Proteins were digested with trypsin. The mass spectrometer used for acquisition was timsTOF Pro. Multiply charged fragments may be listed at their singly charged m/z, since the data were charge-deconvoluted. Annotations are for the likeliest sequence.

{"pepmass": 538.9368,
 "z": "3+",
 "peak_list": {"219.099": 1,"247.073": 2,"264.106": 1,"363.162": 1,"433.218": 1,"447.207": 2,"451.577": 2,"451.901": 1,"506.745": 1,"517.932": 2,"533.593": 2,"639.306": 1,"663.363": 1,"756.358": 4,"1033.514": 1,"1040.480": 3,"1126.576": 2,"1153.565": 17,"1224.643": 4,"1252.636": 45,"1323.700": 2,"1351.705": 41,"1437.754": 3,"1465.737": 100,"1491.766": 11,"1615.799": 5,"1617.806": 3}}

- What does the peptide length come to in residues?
  Length: 12 residues.

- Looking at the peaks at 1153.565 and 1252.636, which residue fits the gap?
  That is a gap of 99.071, so it matches valine (V) (residue mass 99.068).

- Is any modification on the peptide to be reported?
  None to report.

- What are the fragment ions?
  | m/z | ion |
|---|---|
| 247.073 | y(2)-17 |
| 433.218 | b(3) |
| 447.207 | b(6)(2+) |
| 756.358 | b(5) |
| 1040.480 | b(7) |
| 1153.565 | b(8) |
| 1224.643 | a(9) |
| 1252.636 | b(9) |
| 1323.700 | a(10) |
| 1351.705 | b(10) |
| 1437.754 | a(11) |
| 1465.737 | b(11) |

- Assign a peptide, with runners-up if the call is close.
  FREWHHFLVVNM
Confidence in the match: very strong

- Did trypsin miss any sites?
  It contains 1, located after R2.